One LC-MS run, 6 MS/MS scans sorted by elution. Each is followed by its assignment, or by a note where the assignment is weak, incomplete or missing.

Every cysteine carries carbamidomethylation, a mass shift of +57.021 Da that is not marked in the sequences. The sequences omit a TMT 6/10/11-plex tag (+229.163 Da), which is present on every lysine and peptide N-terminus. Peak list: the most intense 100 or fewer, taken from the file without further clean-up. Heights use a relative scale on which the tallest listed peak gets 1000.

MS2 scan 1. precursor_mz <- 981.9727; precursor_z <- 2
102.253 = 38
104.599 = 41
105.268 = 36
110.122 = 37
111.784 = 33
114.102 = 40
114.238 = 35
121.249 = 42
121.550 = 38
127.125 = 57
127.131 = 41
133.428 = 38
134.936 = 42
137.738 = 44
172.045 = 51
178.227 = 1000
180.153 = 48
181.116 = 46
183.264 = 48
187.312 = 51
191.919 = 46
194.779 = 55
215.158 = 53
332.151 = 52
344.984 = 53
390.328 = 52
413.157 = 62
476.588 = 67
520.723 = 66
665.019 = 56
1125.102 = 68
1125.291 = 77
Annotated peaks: no ion series assigned
Hits: no reliable match

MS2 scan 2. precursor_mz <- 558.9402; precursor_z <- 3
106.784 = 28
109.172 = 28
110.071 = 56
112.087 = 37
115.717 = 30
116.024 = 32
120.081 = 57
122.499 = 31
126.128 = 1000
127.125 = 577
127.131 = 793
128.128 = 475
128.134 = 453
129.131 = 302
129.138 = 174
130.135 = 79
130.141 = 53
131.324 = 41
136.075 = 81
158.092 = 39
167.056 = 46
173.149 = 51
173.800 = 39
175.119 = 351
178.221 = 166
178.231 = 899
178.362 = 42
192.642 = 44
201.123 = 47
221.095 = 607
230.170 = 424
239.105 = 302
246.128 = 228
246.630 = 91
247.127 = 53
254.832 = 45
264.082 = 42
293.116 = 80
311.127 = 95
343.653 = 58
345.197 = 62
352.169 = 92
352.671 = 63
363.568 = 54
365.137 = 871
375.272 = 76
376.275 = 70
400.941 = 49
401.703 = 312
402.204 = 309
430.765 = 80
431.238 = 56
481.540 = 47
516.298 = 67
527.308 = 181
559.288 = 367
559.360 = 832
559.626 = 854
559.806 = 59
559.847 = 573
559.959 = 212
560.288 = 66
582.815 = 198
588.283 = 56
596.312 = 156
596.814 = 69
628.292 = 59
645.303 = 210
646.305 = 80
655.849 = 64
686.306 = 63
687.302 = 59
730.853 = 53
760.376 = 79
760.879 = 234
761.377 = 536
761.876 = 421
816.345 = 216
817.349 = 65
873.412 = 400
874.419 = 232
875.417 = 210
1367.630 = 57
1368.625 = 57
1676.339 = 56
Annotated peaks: y1 at 175.119, y3 2+ at 246.128, y5 2+ at 352.169, y6 2+ at 401.703, b1 at 345.197, b3 at 588.283, b4 at 645.303, b6 at 873.412, y1-NH3 at 158.092, y5-NH3 at 686.306, y5-NH3 2+ at 343.653, immonium R-NH3 at 112.087, cleaved tag at 230.170, reporter ion at 126.128, reporter ion at 127.125, reporter ion at 127.131, reporter ion at 128.128, reporter ion at 128.134, reporter ion at 129.131, reporter ion at 129.138, reporter ion at 130.135, reporter ion at 130.141, y3 2+ M+1 at 246.630, y5 2+ M+1 at 352.671, y6 2+ M+1 at 402.204, b4 M+1 at 646.305, b6 M+1 at 874.419, b6 M+2 at 875.417
Hits:
- DNEGIDVPDCRR	95%
PTMs: only the fixed ones
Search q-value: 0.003

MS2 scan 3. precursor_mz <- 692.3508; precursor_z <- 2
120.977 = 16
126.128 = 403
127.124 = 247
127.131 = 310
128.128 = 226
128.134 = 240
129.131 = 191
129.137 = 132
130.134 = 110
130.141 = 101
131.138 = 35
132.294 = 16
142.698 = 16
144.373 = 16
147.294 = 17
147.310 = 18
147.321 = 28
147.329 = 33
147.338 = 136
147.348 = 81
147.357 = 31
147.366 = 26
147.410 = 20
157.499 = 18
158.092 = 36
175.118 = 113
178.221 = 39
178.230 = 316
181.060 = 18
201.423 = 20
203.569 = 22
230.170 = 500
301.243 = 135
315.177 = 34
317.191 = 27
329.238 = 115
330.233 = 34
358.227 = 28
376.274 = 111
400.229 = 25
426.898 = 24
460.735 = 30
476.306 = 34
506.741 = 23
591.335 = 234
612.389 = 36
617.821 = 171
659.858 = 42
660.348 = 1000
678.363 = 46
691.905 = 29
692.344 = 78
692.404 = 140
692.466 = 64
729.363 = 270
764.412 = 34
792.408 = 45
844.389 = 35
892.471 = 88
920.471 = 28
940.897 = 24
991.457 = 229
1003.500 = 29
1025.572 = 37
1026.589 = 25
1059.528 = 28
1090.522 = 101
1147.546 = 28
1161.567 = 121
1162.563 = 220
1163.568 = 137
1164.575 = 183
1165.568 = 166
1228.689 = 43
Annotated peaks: y1 at 175.118, y3 at 317.191, b1 at 329.238, b2 at 476.306, b3 at 591.335, b4 at 678.363, b5 at 792.408, b6 at 920.471, y1-NH3 at 158.092, y4-CH4SO at 400.229, y7-CH4SO at 729.363, y8-CH4SO at 844.389, y9-CH4SO at 991.457, b4-H2O at 660.348, b7-CH4SO at 1003.500, a1 at 301.243, a5 at 764.412, a6 at 892.471, p 2+ at 692.344, cleaved tag at 230.170, reporter ion at 126.128, reporter ion at 127.124, reporter ion at 127.131, reporter ion at 128.128, reporter ion at 128.134, reporter ion at 129.131, reporter ion at 129.137, reporter ion at 130.134, reporter ion at 130.141, reporter ion at 131.138
Hits:
- VFDSNQM[Oxidation]AAR	90%
PTMs: oxidation on M7
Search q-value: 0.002
Organism: Rattus norvegicus

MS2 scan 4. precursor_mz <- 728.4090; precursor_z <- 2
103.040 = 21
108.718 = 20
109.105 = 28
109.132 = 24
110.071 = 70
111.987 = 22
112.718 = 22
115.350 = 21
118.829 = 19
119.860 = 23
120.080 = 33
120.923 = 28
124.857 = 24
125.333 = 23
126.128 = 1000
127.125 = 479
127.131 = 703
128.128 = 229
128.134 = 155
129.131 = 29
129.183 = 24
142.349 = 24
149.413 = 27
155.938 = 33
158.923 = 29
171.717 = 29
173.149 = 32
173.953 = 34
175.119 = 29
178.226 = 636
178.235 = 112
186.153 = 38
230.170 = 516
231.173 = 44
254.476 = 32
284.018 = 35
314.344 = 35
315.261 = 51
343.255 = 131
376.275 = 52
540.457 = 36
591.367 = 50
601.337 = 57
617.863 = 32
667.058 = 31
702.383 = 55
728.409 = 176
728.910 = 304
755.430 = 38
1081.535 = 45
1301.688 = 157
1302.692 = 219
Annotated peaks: y1 at 376.275, y3 at 591.367, b1 at 343.255, b3 at 601.337, b4 at 702.383, a1 at 315.261, p 2+ at 728.409, cleaved tag at 230.170, reporter ion at 126.128, reporter ion at 127.125, reporter ion at 127.131, reporter ion at 128.128, reporter ion at 128.134, reporter ion at 129.131, cleaved tag M+1 at 231.173, p 2+ M+1 at 728.910
Hits:
- LEETYTNK	60%
- something unlisted	40%

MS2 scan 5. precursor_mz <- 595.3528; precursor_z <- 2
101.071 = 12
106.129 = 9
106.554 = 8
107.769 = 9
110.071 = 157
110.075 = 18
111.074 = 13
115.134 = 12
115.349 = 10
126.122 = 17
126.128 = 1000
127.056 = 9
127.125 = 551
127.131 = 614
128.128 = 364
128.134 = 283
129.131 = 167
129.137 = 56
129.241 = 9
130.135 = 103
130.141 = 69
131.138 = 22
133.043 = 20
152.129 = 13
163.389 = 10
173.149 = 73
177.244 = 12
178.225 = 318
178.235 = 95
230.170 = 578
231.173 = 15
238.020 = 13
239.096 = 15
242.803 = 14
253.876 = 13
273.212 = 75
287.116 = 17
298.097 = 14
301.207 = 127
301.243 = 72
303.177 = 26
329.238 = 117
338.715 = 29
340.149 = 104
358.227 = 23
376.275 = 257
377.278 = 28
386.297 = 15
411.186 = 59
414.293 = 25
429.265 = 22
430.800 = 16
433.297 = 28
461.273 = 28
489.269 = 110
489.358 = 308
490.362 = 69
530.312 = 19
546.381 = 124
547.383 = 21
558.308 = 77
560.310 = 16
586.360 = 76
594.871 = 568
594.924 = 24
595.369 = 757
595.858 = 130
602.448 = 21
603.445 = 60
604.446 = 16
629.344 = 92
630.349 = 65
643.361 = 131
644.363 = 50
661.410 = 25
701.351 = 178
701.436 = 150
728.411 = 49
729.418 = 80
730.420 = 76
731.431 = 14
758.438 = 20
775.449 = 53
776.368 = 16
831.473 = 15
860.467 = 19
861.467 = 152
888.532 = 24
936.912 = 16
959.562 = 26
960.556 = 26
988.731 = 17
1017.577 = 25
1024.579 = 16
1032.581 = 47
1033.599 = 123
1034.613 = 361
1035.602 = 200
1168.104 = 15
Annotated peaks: no ion series assigned
Hits: unidentified

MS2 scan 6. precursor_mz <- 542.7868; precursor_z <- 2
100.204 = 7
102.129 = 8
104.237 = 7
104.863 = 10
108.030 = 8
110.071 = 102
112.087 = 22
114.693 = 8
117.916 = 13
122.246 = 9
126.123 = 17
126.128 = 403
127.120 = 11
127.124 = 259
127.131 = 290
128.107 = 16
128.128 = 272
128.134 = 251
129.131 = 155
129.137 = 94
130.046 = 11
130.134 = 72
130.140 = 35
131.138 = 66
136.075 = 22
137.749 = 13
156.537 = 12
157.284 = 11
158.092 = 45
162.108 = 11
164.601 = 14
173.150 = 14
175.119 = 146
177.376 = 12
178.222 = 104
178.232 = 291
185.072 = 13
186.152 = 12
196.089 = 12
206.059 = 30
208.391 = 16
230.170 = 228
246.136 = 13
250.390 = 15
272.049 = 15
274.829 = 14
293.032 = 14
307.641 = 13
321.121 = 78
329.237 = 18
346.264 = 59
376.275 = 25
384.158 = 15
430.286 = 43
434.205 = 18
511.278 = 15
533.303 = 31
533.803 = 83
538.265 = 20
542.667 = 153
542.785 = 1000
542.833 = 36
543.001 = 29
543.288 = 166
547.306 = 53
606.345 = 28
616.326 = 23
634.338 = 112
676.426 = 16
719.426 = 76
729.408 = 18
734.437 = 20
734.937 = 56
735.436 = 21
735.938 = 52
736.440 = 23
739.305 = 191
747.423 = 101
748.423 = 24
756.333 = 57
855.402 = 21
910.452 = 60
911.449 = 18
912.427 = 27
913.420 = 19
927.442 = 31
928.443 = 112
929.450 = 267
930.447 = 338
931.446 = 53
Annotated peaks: no ion series assigned
Hits: no confident match

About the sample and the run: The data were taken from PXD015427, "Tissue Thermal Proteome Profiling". In terms of species, the sample is from Rattus norvegicus. The proteins were cleaved with trypsin. Instrument: Q Exactive (fragmentation by HCD).